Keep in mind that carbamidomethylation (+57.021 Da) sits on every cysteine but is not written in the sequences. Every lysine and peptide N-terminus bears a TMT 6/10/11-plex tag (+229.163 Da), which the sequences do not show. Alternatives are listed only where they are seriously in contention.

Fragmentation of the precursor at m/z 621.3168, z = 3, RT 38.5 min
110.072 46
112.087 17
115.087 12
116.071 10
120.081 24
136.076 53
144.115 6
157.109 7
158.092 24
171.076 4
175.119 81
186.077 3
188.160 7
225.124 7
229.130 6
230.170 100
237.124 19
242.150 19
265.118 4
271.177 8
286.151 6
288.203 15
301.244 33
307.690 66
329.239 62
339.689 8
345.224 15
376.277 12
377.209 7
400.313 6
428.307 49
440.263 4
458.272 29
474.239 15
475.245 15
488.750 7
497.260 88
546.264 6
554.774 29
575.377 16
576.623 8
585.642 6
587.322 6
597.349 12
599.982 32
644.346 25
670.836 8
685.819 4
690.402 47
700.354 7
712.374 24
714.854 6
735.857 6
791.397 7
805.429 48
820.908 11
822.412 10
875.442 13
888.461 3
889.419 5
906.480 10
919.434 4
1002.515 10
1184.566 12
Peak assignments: 175.119 [y1], 288.203 [y2], 339.689 [y5^2], 329.239 [b1], 428.307 [b2], 575.377 [b3], 690.402 [b4], 805.429 [b5], 906.480 [b6], 1184.566 [b8], 670.836 [b9^2], 157.109 [y1-H2O], 158.092 [y1-NH3], 271.177 [y2-NH3], 458.272 [y4-CH4SO], 307.690 [y5-CH4SO^2], 888.461 [b6-H2O], 301.244 [a1], 400.313 [a2], 599.982 [precursor-CH4SO^3], 237.124 [int TY-CO], 265.118 [int TY], 112.087 [Imm-R-NH3], 120.081 [Imm-F], 136.076 [Imm-Y], 230.170 [tag ion]
Putative peptide: VVFDDTYDRSM[Oxidation]LR
ID confidence: 0.99
Chemical formula: C78[13C]4H129N20[15N]O26S
Theoretical neutral mass: 1860.9243 Da
Precursor mass error: +2.3 ppm
Intensity explained: 62%
Backbone bonds with an ion: 10 of 12
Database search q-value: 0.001
Order not fixed by the main ion series: Y7-D8, S10-M11

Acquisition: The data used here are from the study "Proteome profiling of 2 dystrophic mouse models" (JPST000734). The sample was sourced from Mus musculus. Experimental condition: strain: C57BL/6 background; material: tibialis anterior muscle; health: mixed: healthy and Duchenne muscular dystrophy models; time: 80 weeks of age; multiplexed genotypes: wild type, mdx, mdx52 (3 mice each); fraction: IEF fraction 36. Cleaved with trypsin. Instrument and fragmentation method: Q Exactive, HCD.